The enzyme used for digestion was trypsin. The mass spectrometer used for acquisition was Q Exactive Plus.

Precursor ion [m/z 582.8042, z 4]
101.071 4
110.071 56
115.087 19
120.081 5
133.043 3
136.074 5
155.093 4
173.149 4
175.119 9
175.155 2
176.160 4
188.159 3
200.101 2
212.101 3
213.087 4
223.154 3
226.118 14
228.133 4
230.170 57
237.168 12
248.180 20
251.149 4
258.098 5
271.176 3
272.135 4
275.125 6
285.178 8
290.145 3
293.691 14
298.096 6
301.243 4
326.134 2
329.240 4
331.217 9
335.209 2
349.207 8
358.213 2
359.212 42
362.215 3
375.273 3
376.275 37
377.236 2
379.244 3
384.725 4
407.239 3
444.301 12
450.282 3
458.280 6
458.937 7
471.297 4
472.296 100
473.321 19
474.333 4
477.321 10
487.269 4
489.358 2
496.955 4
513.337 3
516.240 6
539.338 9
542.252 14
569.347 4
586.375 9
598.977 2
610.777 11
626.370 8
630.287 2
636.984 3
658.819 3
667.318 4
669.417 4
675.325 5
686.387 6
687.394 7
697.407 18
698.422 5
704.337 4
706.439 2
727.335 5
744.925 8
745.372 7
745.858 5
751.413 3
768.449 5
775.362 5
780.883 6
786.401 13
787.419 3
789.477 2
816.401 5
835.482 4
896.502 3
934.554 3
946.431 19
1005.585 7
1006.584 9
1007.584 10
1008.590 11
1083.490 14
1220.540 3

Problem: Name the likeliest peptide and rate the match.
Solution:
1. [+229.1629]-ELPQAAGVLHHC[+57.0215]C[+57.0215]SYK[+229.1629] [0.99]

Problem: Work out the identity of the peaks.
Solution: {"y1": 376.28, "y2": 539.34, "y3": 626.37, "y4": 786.40, "y5": 946.43, "y6": 1083.49, "y6^2": 542.25, "y7": 1220.54, "y7^2": 610.78, "y8^2": 667.32, "y11^2": 780.88, "y12^2": 816.40, "b1": 359.21, "b2": 472.30, "b3": 569.35, "b4": 697.41, "b5": 768.45, "b7": 896.50, "b5-17": 751.41, "a1": 331.22, "a2": 444.30, "a4": 669.42, "int QA": 200.10, "int LH-28": 223.15, "int PQ": 226.12, "int AGV": 228.13, "int LH": 251.15, "int HH": 275.13, "int HC[+57.0215]": 298.10, "int GVLH": 407.24, "imm(Q)": 101.07, "imm(H)": 110.07, "imm(C(cam))": 133.04, "imm(Y)": 136.07, "intact tag": 230.17}

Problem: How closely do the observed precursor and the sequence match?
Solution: Compared with the calculated m/z (582.8053), the error amounts to -1.9 ppm.

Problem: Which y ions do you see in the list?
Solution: y1, y2, y3, y4, y5, y6, y7, y8, y11 and y12.

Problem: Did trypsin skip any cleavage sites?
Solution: Zero.